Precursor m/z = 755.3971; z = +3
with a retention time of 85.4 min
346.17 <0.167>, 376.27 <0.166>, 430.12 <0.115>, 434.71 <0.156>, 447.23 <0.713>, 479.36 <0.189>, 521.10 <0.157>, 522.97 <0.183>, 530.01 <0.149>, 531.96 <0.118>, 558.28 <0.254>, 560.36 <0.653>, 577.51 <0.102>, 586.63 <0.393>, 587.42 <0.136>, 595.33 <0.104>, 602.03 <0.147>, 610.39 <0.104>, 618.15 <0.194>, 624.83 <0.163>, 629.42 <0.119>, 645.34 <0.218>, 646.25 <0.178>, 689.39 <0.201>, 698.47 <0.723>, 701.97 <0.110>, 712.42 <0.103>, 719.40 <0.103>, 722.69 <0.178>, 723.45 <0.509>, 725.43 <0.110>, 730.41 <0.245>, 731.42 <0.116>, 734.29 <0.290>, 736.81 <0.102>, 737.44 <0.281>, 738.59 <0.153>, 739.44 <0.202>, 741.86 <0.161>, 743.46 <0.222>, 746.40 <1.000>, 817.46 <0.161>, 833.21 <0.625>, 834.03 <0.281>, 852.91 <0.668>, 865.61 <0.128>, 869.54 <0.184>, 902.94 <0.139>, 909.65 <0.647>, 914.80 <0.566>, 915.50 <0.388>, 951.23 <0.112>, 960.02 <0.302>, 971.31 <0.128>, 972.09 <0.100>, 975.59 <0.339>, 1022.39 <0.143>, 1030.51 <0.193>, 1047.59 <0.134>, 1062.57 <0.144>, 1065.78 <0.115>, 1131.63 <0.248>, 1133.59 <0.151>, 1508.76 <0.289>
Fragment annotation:
y_3	346.17
y_4	447.23
b_3 or b_10-H2O²⁺	558.28
y_5	560.36
y_11²⁺	602.03
b_11²⁺	624.83
b_4	629.42
y_12²⁺	645.34
b_12-H2O²⁺	689.39
b_12²⁺	698.47
b_5-H2O	712.42
b_5	730.41
b_5+i	731.42
y_7-NH3	739.44
b_6	817.46
b_15²⁺	852.91
y_8	869.54
b_16²⁺	909.65
b_17-H2O²⁺	951.23
b_17²⁺	960.02
b_8	975.59
b_9	1062.57
y_10	1131.63
b_10	1133.59
b_13	1508.76
Peptide: (tmt)-VTQATSSASADM(ox)LPVITGNR, probability 99%
Modified residues: a TMT 6/10/11-plex tag on the N-terminus and oxidation on M12 | Monoisotopic mass: 2263.1681 Da | Precursor error: +0.6 ppm | Share of listed intensity explained: 46% | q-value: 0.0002 | Protein match: Inositol polyphosphate-4-phosphatase type I A (INPP4A, Q96PE3) | Position in protein: 746-765 | Organism: Homo sapiens | Order taken from the database: V1-A4, S7-A8, P14-V15, G18-R20

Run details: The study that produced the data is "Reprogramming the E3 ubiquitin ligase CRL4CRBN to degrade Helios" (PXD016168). The sample was prepared from Homo sapiens. The sample: run type: fraction series; strain: Jurkat; material: cells; health: T-cell acute lymphoblastic leukemia cell line; time: 4 hours; tmt channels: vehicle (DMSO) x3, ALV1 1 µM, ALV2 1 µM; fraction: 9. enzyme=trypsin. Acquired on Orbitrap Fusion Lumos with CID. The fragment scans are low resolution (about ±0.5 m/z).